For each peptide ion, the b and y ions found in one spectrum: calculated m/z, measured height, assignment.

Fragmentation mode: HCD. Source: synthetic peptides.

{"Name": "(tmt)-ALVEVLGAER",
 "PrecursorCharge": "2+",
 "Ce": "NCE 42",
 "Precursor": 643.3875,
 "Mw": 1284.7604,
 "mz": [175.119, 301.207, 304.162, 375.199, 414.291, 432.220, 513.360, 545.304, 642.402, 644.373, 741.471, 773.415, 854.555, 872.484, 911.576, 982.613, 985.568],
 "abundance": [0.90, 0.65, 0.06, 0.05, 0.54, 0.14, 0.37, 0.13, 1.00, 0.33, 0.59, 0.15, 0.11, 0.19, 0.15, 0.05, 0.21],
 "assignment": ["y1", "b1", "y2", "y3", "b2", "y4", "b3", "y5", "b4", "y6", "b5", "y7", "b6", "y8", "b7", "b8", "y9"]}

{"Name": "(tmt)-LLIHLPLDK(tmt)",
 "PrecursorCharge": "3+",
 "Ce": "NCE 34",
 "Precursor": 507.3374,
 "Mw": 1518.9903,
 "mz": [343.254, 351.223, 353.744, 376.276, 407.765, 410.286, 456.338, 458.813, 476.295, 491.303, 569.422, 604.387, 701.440, 706.481, 814.524, 819.565],
 "abundance": [0.03, 0.71, 1.00, 0.23, 0.07, 0.18, 0.14, 0.02, 0.01, 0.38, 0.72, 0.22, 0.98, 0.38, 0.03, 0.16],
 "assignment": ["b1", "y4++", "b4++", "y1", "y5++", "b5++", "b2", "b6++", "y6++", "y2", "b3", "y3", "y4", "b4", "y5", "b5"]}

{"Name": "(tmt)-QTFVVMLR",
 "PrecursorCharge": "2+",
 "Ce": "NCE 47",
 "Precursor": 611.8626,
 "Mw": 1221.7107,
 "mz": [175.119, 288.203, 358.229, 419.243, 459.276, 518.312, 606.345, 617.380, 705.413, 764.449, 804.482, 865.496],
 "abundance": [1.00, 0.11, 0.40, 0.09, 0.50, 0.07, 0.77, 0.05, 0.61, 0.05, 0.18, 0.06],
 "assignment": ["y1", "y2", "b1", "y3", "b2", "y4", "b3", "y5", "b4", "y6", "b5", "y7"]}

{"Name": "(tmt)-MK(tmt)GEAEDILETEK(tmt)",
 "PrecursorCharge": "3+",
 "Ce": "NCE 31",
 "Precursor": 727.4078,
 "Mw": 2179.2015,
 "mz": [359.738, 361.211, 376.276, 388.249, 452.770, 488.289, 505.318, 538.805, 552.810, 606.366, 610.323, 666.865, 723.407, 735.409, 787.929, 838.453, 848.493, 902.974, 904.533, 910.506, 961.577, 1076.604, 1104.612, 1205.646, 1219.639, 1276.683, 1332.723, 1445.807],
 "abundance": [0.01, 0.02, 0.13, 0.01, 0.10, 0.04, 0.10, 0.03, 0.11, 0.24, 1.00, 0.43, 0.30, 0.27, 0.23, 0.06, 0.20, 0.04, 0.01, 0.02, 0.10, 0.04, 0.01, 0.01, 0.04, 0.02, 0.02, 0.01],
 "assignment": ["b2++", "b1", "y1", "b3++", "b4++", "b5++", "y2", "y7++", "b6++", "y3", "b7++", "b8++", "b9++", "y4", "b10++", "b11++", "y5", "b12++", "b4", "y12++", "y6", "y7", "b6", "y8", "b7", "y9", "b8", "b9"]}

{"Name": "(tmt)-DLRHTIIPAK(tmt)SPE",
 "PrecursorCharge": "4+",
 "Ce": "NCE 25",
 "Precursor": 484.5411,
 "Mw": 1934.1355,
 "mz": [245.113, 332.145, 345.197, 360.224, 429.250, 483.290, 535.340, 539.832, 564.350, 689.403, 857.493],
 "abundance": [0.32, 0.08, 0.01, 0.01, 0.05, 0.07, 0.35, 0.13, 1.00, 0.01, 0.02],
 "assignment": ["y2", "y3", "b1", "b7+++", "y6++", "b6++", "b10+++", "b7++", "b11+++", "y4", "y6"]}

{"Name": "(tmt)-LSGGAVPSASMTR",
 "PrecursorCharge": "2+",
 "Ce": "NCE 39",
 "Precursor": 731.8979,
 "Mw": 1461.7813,
 "mz": [175.119, 276.167, 343.254, 407.207, 430.286, 487.308, 494.239, 544.329, 565.276, 615.366, 714.435, 749.361, 848.429, 898.520, 969.557, 1033.510, 1056.589, 1120.542, 1288.677],
 "abundance": [0.78, 0.08, 0.60, 0.05, 0.23, 0.07, 0.07, 0.26, 0.06, 0.96, 1.00, 0.39, 0.11, 0.06, 0.05, 0.16, 0.09, 0.49, 0.08],
 "assignment": ["y1", "y2", "b1", "y3", "b2", "b3", "y4", "b4", "y5", "b5", "b6", "y7", "y8", "b8", "b9", "y11", "b10", "y12", "b12"]}

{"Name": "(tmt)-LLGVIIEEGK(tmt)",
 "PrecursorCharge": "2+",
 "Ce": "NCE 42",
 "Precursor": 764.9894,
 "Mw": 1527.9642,
 "mz": [343.254, 376.276, 433.297, 456.338, 513.360, 562.340, 612.428, 691.382, 725.512, 804.466, 838.596, 917.551, 967.639, 1016.619, 1073.640, 1096.682, 1186.724],
 "abundance": [1.00, 0.17, 0.44, 0.35, 0.69, 0.22, 0.52, 0.19, 0.27, 0.19, 0.08, 0.13, 0.06, 0.03, 0.10, 0.03, 0.07],
 "assignment": ["b1", "y1", "y2", "b2", "b3", "y3", "b4", "y4", "b5", "y5", "b6", "y6", "b7", "y7", "y8", "b8", "y9"]}

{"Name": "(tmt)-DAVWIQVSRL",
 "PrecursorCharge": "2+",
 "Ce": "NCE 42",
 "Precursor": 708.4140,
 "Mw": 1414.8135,
 "mz": [132.102, 288.203, 345.197, 375.235, 416.234, 474.303, 515.303, 602.362, 642.867, 701.382, 715.446, 814.466, 901.525, 942.525, 1000.594, 1041.593, 1071.631],
 "abundance": [0.06, 0.05, 0.63, 0.07, 0.57, 0.08, 0.97, 0.17, 0.10, 1.00, 0.11, 0.36, 0.18, 0.22, 0.07, 0.03, 0.33],
 "assignment": ["y1", "y2", "b1", "y3", "b2", "y4", "b3", "y5", "b9++", "b4", "y6", "b5", "y7", "b6", "y8", "b7", "y9"]}